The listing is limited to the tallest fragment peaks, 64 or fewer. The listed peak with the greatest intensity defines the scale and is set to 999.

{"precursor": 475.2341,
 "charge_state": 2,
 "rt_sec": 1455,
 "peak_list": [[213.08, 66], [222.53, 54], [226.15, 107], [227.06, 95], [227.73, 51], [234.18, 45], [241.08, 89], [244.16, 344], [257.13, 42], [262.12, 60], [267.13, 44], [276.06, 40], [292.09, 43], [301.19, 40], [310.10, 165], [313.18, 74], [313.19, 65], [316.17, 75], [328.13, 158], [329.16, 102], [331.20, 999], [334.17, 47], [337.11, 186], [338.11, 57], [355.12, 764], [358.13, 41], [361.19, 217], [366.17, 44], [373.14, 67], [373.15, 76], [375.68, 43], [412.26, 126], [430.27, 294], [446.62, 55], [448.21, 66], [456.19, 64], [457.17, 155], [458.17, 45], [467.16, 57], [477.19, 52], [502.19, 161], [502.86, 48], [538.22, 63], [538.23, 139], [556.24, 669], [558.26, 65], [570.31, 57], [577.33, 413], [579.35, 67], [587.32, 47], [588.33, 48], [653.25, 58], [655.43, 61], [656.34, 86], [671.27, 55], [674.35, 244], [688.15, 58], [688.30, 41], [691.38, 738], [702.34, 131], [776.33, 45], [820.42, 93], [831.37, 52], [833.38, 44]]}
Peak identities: 226.15 is y2-H2O, 241.08 is b2-H2O, 244.16 is y2, 262.12 is internal NF, 313.19 is y3-H2O, 331.20 is y3, 355.12 is b3-H2O, 361.19 is internal NFV, 373.14 is b3, 412.26 is y4-H2O, 430.27 is y4, 502.19 is b4-H2O, 577.33 is y5, 674.35 is y6-NH3, 688.30 is b6-H2O, 691.38 is y6, 820.42 is y7
Peptide candidates:
* EENFVSPK - 0.99
Mods: none
Formula: C42H64N10O15
Error: -1.7 ppm
Matched intensity: 55%
Bonds covered: 6 of 7
Protein match: Insulin-like growth factor 2 mRNA-binding protein 3 (IGF2BP3, O00425)
Position in protein: 476-483
Species: Homo sapiens
Neutral mass: 948.454 Da

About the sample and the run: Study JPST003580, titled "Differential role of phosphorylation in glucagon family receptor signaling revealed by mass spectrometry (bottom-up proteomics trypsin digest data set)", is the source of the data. Sample species: Homo sapiens. Conditions of this sample: strain: FreeStyle 293-F; material: cells; treatment: biotinylated GCGR antagonist; dose: 1 µM; time: 10 min. For digestion, trypsin was used.